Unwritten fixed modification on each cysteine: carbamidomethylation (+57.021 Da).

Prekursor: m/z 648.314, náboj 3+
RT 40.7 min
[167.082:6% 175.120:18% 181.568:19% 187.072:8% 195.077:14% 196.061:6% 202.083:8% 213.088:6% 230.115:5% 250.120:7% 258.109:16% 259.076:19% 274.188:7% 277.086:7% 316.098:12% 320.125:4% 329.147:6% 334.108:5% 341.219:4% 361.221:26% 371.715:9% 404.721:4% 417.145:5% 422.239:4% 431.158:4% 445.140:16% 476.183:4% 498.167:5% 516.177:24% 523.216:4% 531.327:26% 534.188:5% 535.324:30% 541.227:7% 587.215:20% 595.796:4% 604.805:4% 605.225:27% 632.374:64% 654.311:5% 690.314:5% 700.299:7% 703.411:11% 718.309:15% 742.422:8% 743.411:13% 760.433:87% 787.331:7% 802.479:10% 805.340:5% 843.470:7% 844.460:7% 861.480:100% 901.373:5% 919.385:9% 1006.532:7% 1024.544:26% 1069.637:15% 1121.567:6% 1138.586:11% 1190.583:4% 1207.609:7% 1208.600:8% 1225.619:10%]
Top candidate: EM[Oxidation]GEAALSNYTQTK[Acetyl]SVR
Reliability: 0.99
Next best: none found
Modified residues: oxidation on M2 and acetylation on K14; Matched intensity: 81%; Bonds covered: 14 of 16; Source protein: Aldehyde dehydrogenase 5, mitochondrial (ALD5, P40047); Residues: 496-512; Observed mass: 1941.920 Da
Ions assigned: {"175.120": "y1", "187.072": "int(GE)", "202.083": "int(SN)", "213.088": "b2-CH4SO", "230.115": "int(TQ)", "258.109": "int(GEA)", "259.076": "b2-H2O", "274.188": "y2", "277.086": "b2", "316.098": "b3-H2O", "329.147": "int(GEAA)", "334.108": "b3", "361.221": "y3", "371.715": "y6-H2O++", "422.239": "y7-H2O++", "445.140": "b4-H2O", "516.177": "b5-H2O", "531.327": "y4", "534.188": "b5", "541.227": "b6-CH4SO", "587.215": "b6-H2O", "604.805": "y10-NH3++", "605.225": "b6", "632.374": "y5", "654.311": "b7-CH4SO", "690.314": "a7", "700.299": "b7-H2O", "718.309": "b7", "742.422": "y6-H2O", "743.411": "y6-NH3", "760.433": "y6", "787.331": "b8-H2O", "805.340": "b8", "843.470": "y7-H2O", "844.460": "y7-NH3", "861.480": "y7", "901.373": "b9-H2O", "919.385": "b9", "1006.532": "y8-H2O", "1024.544": "y8", "1121.567": "y9-NH3", "1138.586": "y9", "1207.609": "y10-H2O", "1208.600": "y10-NH3", "1225.619": "y10"}

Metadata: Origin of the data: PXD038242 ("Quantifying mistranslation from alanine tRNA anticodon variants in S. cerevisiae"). Derived from Saccharomyces cerevisiae. Bead-beating lysis, reduction/alkylation, LysC digestion (or Sulfo-NHS acetylation plus trypsin for Lys variants), C18 stage-tip desalting; C18 nanoLC 95-min gradient, Orbitrap Eclipse data-dependent HCD MS/MS. Digest: trypsin. The spectra come from Orbitrap Eclipse, and fragmentation was by HCD.